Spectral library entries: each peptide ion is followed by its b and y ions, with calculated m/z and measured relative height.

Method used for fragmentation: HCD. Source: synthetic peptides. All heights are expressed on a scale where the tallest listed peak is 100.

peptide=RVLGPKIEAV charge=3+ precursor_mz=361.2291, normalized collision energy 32
- m/z = 118.0863 height = 85 annotation = y1
- m/z = 189.1234 height = 13 annotation = y2
- m/z = 256.1768 height = 28 annotation = b2
- m/z = 326.2187 height = 7 annotation = b6 2+
- m/z = 369.2609 height = 32 annotation = b3
- m/z = 382.7607 height = 22 annotation = b7 2+
- m/z = 426.2823 height = 100 annotation = b4
- m/z = 447.2820 height = 7 annotation = b8 2+
- m/z = 482.8005 height = 7 annotation = b9 2+
- m/z = 523.3351 height = 20 annotation = b5
- m/z = 651.4301 height = 53 annotation = b6

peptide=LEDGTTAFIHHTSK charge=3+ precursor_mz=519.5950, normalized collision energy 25
- m/z = 147.1128 height = 10 annotation = y1
- m/z = 243.1339 height = 35 annotation = b2
- m/z = 358.1609 height = 4 annotation = b3
- m/z = 472.2514 height = 5 annotation = y4
- m/z = 521.2775 height = 9 annotation = y9 2+
- m/z = 600.3120 height = 17 annotation = y11 2+
- m/z = 609.3104 height = 8 annotation = y5
- m/z = 657.8255 height = 100 annotation = y12 2+
- m/z = 722.3468 height = 39 annotation = y13 2+
- m/z = 869.4628 height = 5 annotation = y7

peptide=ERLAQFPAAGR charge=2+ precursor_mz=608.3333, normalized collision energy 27
- m/z = 175.1190 height = 13 annotation = y1
- m/z = 232.1404 height = 4 annotation = y2
- m/z = 286.1510 height = 15 annotation = b2
- m/z = 457.2481 height = 2 annotation = b8 2+
- m/z = 470.2722 height = 2 annotation = b4
- m/z = 471.2674 height = 22 annotation = y5
- m/z = 543.8120 height = 100 annotation = y10 2+
- m/z = 598.3307 height = 7 annotation = b5
- m/z = 618.3358 height = 13 annotation = y6
- m/z = 745.3992 height = 13 annotation = b6
- m/z = 746.3944 height = 11 annotation = y7
- m/z = 817.4315 height = 11 annotation = y8
- m/z = 913.4890 height = 9 annotation = b8
- m/z = 930.5156 height = 21 annotation = y9
- m/z = 984.5261 height = 7 annotation = b9
- m/z = 1041.5476 height = 11 annotation = b10

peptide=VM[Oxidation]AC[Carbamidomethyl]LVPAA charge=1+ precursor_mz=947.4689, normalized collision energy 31
- m/z = 247.1111 height = 37 annotation = b2
- m/z = 258.1448 height = 25 annotation = y3
- m/z = 318.1482 height = 49 annotation = b3
- m/z = 357.2133 height = 10 annotation = y4
- m/z = 478.1789 height = 54 annotation = b4
- m/z = 591.2629 height = 100 annotation = b5
- m/z = 690.3314 height = 33 annotation = b6

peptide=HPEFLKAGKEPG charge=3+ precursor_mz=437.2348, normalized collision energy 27
- m/z = 173.0921 height = 88 annotation = y2
- m/z = 235.1190 height = 23 annotation = b2
- m/z = 279.6477 height = 6 annotation = y6 2+
- m/z = 302.1347 height = 5 annotation = y3
- m/z = 343.6952 height = 14 annotation = y7 2+
- m/z = 364.1616 height = 5 annotation = b3
- m/z = 376.7081 height = 1 annotation = b6 2+
- m/z = 400.2372 height = 2 annotation = y8 2+
- m/z = 412.2267 height = 21 annotation = b7 2+
- m/z = 430.2296 height = 3 annotation = y4
- m/z = 473.7715 height = 6 annotation = y9 2+
- m/z = 487.2511 height = 31 annotation = y5
- m/z = 504.7849 height = 8 annotation = b9 2+
- m/z = 511.2299 height = 27 annotation = b4
- m/z = 538.2928 height = 6 annotation = y10 2+
- m/z = 558.2882 height = 43 annotation = y6
- m/z = 569.3062 height = 24 annotation = b10 2+
- m/z = 586.8192 height = 100 annotation = y11 2+
- m/z = 624.3140 height = 39 annotation = b5
- m/z = 686.3832 height = 24 annotation = y7
- m/z = 752.4090 height = 4 annotation = b6
- m/z = 799.4672 height = 3 annotation = y8
- m/z = 946.5356 height = 6 annotation = y9
- m/z = 1075.5782 height = 2 annotation = y10

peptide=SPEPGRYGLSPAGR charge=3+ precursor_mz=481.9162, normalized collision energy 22
- m/z = 175.1190 height = 1 annotation = y1
- m/z = 185.0921 height = 11 annotation = b2
- m/z = 200.6188 height = 3 annotation = y4 2+
- m/z = 232.1404 height = 1 annotation = y2
- m/z = 244.1348 height = 2 annotation = y5 2+
- m/z = 303.1775 height = 1 annotation = y3
- m/z = 312.6586 height = 1 annotation = b6 2+
- m/z = 314.1347 height = 14 annotation = b3
- m/z = 394.1903 height = 1 annotation = b7 2+
- m/z = 400.2303 height = 7 annotation = y4
- m/z = 411.1874 height = 1 annotation = b4
- m/z = 422.7010 height = 1 annotation = b8 2+
- m/z = 479.2431 height = 2 annotation = b9 2+
- m/z = 487.2623 height = 4 annotation = y5
- m/z = 488.7698 height = 1 annotation = y9 2+
- m/z = 517.2805 height = 3 annotation = y10 2+
- m/z = 522.7591 height = 3 annotation = b10 2+
- m/z = 565.8069 height = 100 annotation = y11 2+
- m/z = 571.2855 height = 1 annotation = b11 2+
- m/z = 600.3464 height = 1 annotation = y6
- m/z = 630.3282 height = 32 annotation = y12 2+
- m/z = 635.3148 height = 1 annotation = b13 2+
- m/z = 657.3679 height = 1 annotation = y7
- m/z = 678.8546 height = 3 annotation = y13 2+
- m/z = 820.4312 height = 1 annotation = y8
- m/z = 844.3948 height = 1 annotation = b8
- m/z = 957.4789 height = 1 annotation = b9
- m/z = 1044.5109 height = 1 annotation = b10

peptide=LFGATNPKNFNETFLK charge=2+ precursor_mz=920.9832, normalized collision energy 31
- m/z = 147.1128 height = 35 annotation = y1
- m/z = 260.1969 height = 47 annotation = y2
- m/z = 261.1598 height = 24 annotation = b2
- m/z = 318.1812 height = 37 annotation = b3
- m/z = 389.2183 height = 16 annotation = b4
- m/z = 407.2653 height = 26 annotation = y3
- m/z = 472.2534 height = 14 annotation = b9 2+
- m/z = 490.2660 height = 11 annotation = b5
- m/z = 508.3130 height = 26 annotation = y4
- m/z = 604.3090 height = 21 annotation = b6
- m/z = 619.3324 height = 23 annotation = y10 2+
- m/z = 637.3555 height = 8 annotation = y5
- m/z = 667.3304 height = 11 annotation = b12 2+
- m/z = 676.3539 height = 14 annotation = y11 2+
- m/z = 701.3617 height = 5 annotation = b7
- m/z = 717.8542 height = 18 annotation = b13 2+
- m/z = 726.8777 height = 22 annotation = y12 2+
- m/z = 751.3985 height = 10 annotation = y6
- m/z = 762.3963 height = 11 annotation = y13 2+
- m/z = 790.9070 height = 57 annotation = y14 2+
- m/z = 829.4567 height = 2 annotation = b8
- m/z = 847.9305 height = 2 annotation = b15 2+
- m/z = 864.4412 height = 24 annotation = y15 2+
- m/z = 898.4669 height = 18 annotation = y7
- m/z = 943.4996 height = 6 annotation = b9
- m/z = 1012.5098 height = 30 annotation = y8
- m/z = 1090.5680 height = 9 annotation = b10
- m/z = 1140.6047 height = 8 annotation = y9
- m/z = 1204.6110 height = 5 annotation = b11
- m/z = 1237.6576 height = 100 annotation = y10
- m/z = 1333.6536 height = 8 annotation = b12
- m/z = 1351.7004 height = 17 annotation = y11
- m/z = 1434.7012 height = 9 annotation = b13
- m/z = 1452.7482 height = 17 annotation = y12
- m/z = 1580.8068 height = 11 annotation = y14
- m/z = 1581.7697 height = 14 annotation = b14
- m/z = 1694.8536 height = 2 annotation = b15

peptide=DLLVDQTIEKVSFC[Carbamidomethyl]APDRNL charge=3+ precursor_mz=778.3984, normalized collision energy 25
- m/z = 132.1019 height = 7 annotation = y1
- m/z = 229.1183 height = 40 annotation = b2
- m/z = 307.6665 height = 6 annotation = y5 2+
- m/z = 342.2024 height = 40 annotation = b3
- m/z = 423.2003 height = 7 annotation = y7 2+
- m/z = 441.2708 height = 13 annotation = b4
- m/z = 496.7346 height = 4 annotation = y8 2+
- m/z = 540.2505 height = 4 annotation = y9 2+
- m/z = 556.2977 height = 4 annotation = b5
- m/z = 578.3164 height = 6 annotation = b10 2+
- m/z = 614.3256 height = 44 annotation = y5
- m/z = 627.8506 height = 6 annotation = b11 2+
- m/z = 653.8323 height = 5 annotation = y11 2+
- m/z = 671.3666 height = 12 annotation = b12 2+
- m/z = 685.3628 height = 28 annotation = y6
- m/z = 718.3536 height = 12 annotation = y12 2+
- m/z = 774.8956 height = 15 annotation = y13 2+
- m/z = 785.4039 height = 5 annotation = b7
- m/z = 825.4194 height = 21 annotation = y14 2+
- m/z = 845.3934 height = 26 annotation = y7
- m/z = 889.4487 height = 18 annotation = y15 2+
- m/z = 946.9622 height = 100 annotation = y16 2+
- m/z = 992.4619 height = 10 annotation = y8
- m/z = 996.4964 height = 85 annotation = y17 2+
- m/z = 1044.5251 height = 11 annotation = b18 2+
- m/z = 1053.0385 height = 37 annotation = y18 2+
- m/z = 1079.4939 height = 14 annotation = y9
- m/z = 1101.5466 height = 5 annotation = b19 2+
- m/z = 1254.6940 height = 5 annotation = b11

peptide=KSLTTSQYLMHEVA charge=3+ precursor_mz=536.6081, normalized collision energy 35
- m/z = 189.1234 height = 26 annotation = y2
- m/z = 216.1343 height = 20 annotation = b2
- m/z = 318.1660 height = 3 annotation = y3
- m/z = 329.2183 height = 31 annotation = b3
- m/z = 350.1783 height = 8 annotation = y6 2+
- m/z = 373.7058 height = 5 annotation = b7 2+
- m/z = 430.2660 height = 35 annotation = b4
- m/z = 431.7100 height = 4 annotation = y7 2+
- m/z = 455.2249 height = 100 annotation = y4
- m/z = 531.3137 height = 57 annotation = b5
- m/z = 586.2654 height = 65 annotation = y5
- m/z = 618.3457 height = 42 annotation = b6
- m/z = 645.8292 height = 44 annotation = b11 2+
- m/z = 696.8450 height = 13 annotation = y12 2+
- m/z = 699.3494 height = 51 annotation = y6
- m/z = 710.3505 height = 77 annotation = b12 2+
- m/z = 746.4043 height = 94 annotation = b7
- m/z = 759.8847 height = 8 annotation = b13 2+
- m/z = 862.4128 height = 36 annotation = y7
- m/z = 909.4677 height = 28 annotation = b8
- m/z = 1022.5517 height = 13 annotation = b9
- m/z = 1153.5922 height = 28 annotation = b10